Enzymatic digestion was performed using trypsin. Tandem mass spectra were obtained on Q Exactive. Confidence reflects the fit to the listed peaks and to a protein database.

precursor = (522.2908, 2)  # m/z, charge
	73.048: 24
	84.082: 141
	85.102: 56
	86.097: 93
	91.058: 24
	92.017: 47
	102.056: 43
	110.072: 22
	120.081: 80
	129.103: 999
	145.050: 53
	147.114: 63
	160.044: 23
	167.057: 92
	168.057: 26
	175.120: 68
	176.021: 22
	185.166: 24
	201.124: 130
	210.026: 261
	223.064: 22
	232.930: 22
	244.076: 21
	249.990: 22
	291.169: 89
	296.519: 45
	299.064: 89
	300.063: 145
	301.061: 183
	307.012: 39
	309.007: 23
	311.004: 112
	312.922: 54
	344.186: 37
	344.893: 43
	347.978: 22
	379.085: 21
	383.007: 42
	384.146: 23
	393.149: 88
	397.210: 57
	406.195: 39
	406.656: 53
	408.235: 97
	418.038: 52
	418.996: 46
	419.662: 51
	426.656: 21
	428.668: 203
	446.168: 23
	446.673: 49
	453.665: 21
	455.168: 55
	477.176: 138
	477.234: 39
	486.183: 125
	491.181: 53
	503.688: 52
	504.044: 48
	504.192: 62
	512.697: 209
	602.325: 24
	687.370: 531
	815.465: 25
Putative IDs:
#1 DLKPLADSGK (prob. 99%)
Matched intensity: 42%
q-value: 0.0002
Ions assigned: 129.103 y1-H2O | 687.370 y7 | 84.082 Imm-K-NH3 | 201.124 a2 | 408.235 y8^2 | 86.097 Imm-L/I | 291.169 y3 | 147.114 y1 | 397.210 int. PLAD | 477.234 y5 | 406.195 y4 | 344.186 y7^2 | 815.465 y8